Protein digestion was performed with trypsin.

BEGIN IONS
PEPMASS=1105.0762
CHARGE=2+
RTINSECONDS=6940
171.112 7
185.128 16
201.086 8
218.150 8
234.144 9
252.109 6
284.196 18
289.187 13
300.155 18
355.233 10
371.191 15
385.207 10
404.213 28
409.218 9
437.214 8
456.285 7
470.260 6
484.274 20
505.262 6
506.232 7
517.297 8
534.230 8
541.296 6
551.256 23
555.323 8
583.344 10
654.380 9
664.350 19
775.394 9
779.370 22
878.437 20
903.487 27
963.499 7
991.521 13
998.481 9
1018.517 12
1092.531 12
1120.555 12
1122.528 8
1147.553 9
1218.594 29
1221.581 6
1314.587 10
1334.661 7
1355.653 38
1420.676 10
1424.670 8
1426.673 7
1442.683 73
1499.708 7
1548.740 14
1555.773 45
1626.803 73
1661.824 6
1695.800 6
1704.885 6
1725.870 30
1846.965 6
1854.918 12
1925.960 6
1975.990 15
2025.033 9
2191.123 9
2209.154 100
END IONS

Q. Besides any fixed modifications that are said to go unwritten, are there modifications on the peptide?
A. No reportable modification.

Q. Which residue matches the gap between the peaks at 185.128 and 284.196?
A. Gap: 99.068 | Match: valine (V) | Residue mass: 99.068

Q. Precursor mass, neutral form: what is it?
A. By the relation M = (m/z − 1.00728) × 2, M is 2208.138 Da.

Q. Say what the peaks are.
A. 2209.154 = p, 1626.803 = y15, 1442.683 = y13, 1555.773 = y14, 1355.653 = y12, 1725.870 = y16, 1218.594 = y11, 903.487 = y8, 484.274 = b5, 284.196 = b3, 300.155 = int(VAE), 185.128 = b2, 371.191 = int(AVAE), 1975.990 = b19, 1854.918 = y17, 1018.517 = y9, 355.233 = b4, 583.344 = b6, 385.207 = int(IEAA), 654.380 = b7, 409.218 = int(ALSH), 2025.033 = y19, 234.144 = y2, 1147.553 = y10, 201.086 = int(AE), 1424.670 = y13-H2O, 171.112 = int(AV), 1846.965 = b18, 1704.885 = b16, 1925.960 = y18, 505.262 = y5

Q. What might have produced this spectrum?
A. LAVAEVALSHAEDRIEAAESK (secure)

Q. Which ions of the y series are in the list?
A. y2, y5, y8, y9, y10, y11, y12, y13, y14, y15, y16, y17, y18 and y19.